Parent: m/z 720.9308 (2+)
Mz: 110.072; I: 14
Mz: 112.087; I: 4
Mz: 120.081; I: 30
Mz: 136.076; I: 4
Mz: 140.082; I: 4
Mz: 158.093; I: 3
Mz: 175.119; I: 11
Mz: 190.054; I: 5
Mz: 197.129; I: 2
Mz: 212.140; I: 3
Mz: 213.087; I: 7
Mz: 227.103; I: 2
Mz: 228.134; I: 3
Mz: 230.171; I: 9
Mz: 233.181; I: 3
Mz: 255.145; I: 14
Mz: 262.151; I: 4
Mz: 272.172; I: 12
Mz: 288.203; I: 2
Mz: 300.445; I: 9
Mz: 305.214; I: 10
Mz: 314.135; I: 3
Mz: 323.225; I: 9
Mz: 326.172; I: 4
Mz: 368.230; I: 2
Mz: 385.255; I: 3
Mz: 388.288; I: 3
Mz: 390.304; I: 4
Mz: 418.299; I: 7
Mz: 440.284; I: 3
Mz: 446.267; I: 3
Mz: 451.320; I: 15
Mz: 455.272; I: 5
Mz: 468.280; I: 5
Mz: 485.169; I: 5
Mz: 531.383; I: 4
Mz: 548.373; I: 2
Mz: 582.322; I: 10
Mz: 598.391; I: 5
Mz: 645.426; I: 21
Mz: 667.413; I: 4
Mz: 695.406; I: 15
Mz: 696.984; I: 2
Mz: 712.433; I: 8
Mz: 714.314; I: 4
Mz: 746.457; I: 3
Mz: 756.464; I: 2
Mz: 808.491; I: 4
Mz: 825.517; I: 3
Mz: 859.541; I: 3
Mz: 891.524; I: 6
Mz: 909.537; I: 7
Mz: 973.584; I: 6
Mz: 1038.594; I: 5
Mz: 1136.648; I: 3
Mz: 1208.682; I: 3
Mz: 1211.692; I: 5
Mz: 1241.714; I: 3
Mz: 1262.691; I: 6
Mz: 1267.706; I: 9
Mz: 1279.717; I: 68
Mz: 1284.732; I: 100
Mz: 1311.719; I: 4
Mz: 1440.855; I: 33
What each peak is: 175.119 [y1], 272.172 [y2], 385.255 [y3], 746.457 [y6], 859.541 [y7], 973.584 [y8], 468.280 [b1], 582.322 [b2], 695.406 [b3], 808.491 [b4], 909.537 [b5], 158.093 [y1-NH3], 255.145 [y2-NH3], 368.230 [y3-NH3], 891.524 [b5-H2O], 1038.594 [b6-H2O], 440.284 [a1], 667.413 [a3], 1440.855 [precursor], 112.087 [R-NH3 immonium], 120.081 [F immonium], 136.076 [Y immonium], 305.214 [intact tag]
Match: (tmtpro)-YNIITFLPR (0.99)
Mods: a TMTpro tag on the N-terminus
Elemental formula: C63[13C]7H110N14[15N]2O16
Calculated monoisotopic mass: 1439.8461 Da
Bond coverage: 8 of 8
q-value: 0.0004
Organism: Homo sapiens
Precursor neutral mass: 1439.847 Da
Order taken from the database: none

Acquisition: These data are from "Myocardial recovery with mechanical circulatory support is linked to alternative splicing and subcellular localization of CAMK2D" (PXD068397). The sample analysed here came from Homo sapiens. Cleaved with trypsin. Acquisition was done on Q Exactive HF-X. These are deconvoluted peaks, so an ion of higher charge, the precursor included, can appear at its 1+ m/z.